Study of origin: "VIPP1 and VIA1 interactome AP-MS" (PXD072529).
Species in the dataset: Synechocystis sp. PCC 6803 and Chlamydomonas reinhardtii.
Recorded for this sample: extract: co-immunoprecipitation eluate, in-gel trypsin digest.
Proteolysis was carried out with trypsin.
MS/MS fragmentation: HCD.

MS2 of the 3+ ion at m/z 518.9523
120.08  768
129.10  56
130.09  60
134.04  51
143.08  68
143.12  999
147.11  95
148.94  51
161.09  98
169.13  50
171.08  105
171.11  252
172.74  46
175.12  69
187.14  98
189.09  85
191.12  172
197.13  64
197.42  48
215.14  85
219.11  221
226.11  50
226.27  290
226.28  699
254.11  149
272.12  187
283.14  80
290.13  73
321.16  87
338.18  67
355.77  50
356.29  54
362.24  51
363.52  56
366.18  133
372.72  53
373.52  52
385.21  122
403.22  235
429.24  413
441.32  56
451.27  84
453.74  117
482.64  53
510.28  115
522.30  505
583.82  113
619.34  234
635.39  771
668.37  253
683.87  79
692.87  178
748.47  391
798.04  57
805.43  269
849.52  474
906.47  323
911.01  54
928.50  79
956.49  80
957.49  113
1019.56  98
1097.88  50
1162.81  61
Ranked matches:
* AVFAFLTHGT[Dehydrated]VPGQK 0.85
* something else 0.15
Modified residues: dehydration on T10
Calculated monoisotopic mass: 1553.8354 Da
Explained intensity: 50%
Explained peaks: 143.12 is a2 | 120.08 is immonium F | 429.24 is y4 | 906.47 is y9 | 805.43 is y8 | 668.37 is y7 | 171.11 is b2 | 403.22 is y8++ | 619.34 is y12++ | 219.11 is int FA | 692.87 is y13++ | 191.12 is int FA-CO | 366.18 is int FAF | 453.74 is y9++ | 510.28 is y10++ | 583.82 is y11++ | 187.14 is int LT-CO | 1019.56 is y10 | 147.11 is y1 | 215.14 is int LT | 283.14 is int PGQ | 683.87 is y13-H2O++ | 197.13 is int VP | 130.09 is y1-NH3 | 129.10 is y1-H2O | 169.13 is int VP-CO